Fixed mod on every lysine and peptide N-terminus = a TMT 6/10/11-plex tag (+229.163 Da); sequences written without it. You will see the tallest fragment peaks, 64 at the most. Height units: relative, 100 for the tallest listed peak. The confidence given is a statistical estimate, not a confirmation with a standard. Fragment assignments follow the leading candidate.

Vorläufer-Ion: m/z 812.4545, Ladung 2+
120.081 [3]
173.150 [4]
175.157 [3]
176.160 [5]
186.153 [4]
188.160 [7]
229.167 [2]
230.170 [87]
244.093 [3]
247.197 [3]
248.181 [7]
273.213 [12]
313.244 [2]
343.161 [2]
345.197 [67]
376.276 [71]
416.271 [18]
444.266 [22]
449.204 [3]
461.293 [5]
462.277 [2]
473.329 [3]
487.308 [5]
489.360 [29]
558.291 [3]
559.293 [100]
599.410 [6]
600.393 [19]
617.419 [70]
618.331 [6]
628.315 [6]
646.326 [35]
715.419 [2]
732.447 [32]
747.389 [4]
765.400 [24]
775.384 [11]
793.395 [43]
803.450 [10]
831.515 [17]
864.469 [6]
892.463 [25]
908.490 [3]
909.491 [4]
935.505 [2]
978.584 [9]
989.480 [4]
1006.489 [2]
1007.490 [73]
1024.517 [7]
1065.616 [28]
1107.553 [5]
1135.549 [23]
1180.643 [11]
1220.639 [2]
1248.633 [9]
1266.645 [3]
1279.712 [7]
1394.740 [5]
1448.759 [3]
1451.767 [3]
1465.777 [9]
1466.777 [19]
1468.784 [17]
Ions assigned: y1+ 376.276, y2+ 489.360, y3+ 617.419, y4+ 732.447, y5+ 831.515, y6+ 978.584, y7+ 1065.616, y8+ 1180.643, y9+ 1279.712, b1+ 345.197, b2+ 444.266, b3+ 559.293, b4+ 646.326, b5+ 793.395, b6+ 892.463, b7+ 1007.490, b8+ 1135.549, b9+ 1248.633, y3-H2O+ 599.410, y3-NH3+ 600.393, y4-NH3+ 715.419, b4-H2O+ 628.315, b5-H2O+ 775.384, b7-H2O+ 989.480, a2+ 416.271, a4+ 618.331, a5+ 765.400, a6+ 864.469, a8+ 1107.553, a9+ 1220.639, p-H2O++ 803.450, DQ internal 244.093, VDQ internal 343.161, VDSF internal 449.204, imm. F 120.081, tag ion 230.170
Possible peptides:
1. DVDSFVDQLK (99%)
Chemical formula: C67[13C]8H120N14[15N]2O23
Monoisotopic mass: 1622.8921 Da
Error: +1.4 ppm
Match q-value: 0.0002
Observed mass: 1622.894 Da
Order taken from the database: none

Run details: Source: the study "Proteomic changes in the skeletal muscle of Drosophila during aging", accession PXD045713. Sampled organism(s): Drosophila melanogaster. The proteins were cleaved with trypsin. Acquired on Orbitrap Fusion with HCD.